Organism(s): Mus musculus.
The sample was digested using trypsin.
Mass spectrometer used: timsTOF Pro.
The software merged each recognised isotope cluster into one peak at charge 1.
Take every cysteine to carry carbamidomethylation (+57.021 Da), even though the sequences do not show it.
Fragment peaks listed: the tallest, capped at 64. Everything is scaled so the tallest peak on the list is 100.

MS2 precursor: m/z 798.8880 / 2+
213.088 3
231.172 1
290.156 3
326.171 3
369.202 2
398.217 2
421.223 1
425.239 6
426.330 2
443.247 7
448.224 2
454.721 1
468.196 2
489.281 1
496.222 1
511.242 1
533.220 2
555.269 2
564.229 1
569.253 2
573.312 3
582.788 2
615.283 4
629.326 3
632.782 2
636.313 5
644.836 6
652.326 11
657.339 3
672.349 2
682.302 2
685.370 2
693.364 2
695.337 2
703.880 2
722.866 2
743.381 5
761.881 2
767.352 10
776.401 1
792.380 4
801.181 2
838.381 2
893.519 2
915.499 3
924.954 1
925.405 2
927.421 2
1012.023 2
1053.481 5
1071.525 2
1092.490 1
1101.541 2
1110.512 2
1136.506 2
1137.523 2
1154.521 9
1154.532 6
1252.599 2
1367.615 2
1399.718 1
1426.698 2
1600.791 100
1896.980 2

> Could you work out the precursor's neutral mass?
Applying (m/z − 1.00728) × 2 yields 1595.761 Da.

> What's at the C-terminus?
V (valine).

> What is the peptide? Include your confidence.
GIHCAIDASQTPDIV (prob. 99%)

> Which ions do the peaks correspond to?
{"231.172": "y2", "290.156": "b3-H2O", "326.171": "int(PDI)", "425.239": "y4-H2O", "443.247": "y4", "468.196": "b4", "569.253": "b11-NH3++", "652.326": "b6", "672.349": "y6", "767.352": "b7", "838.381": "b8", "925.405": "b9", "927.421": "y9-H2O", "1053.481": "b10", "1136.506": "b11-H2O", "1154.521": "b11"}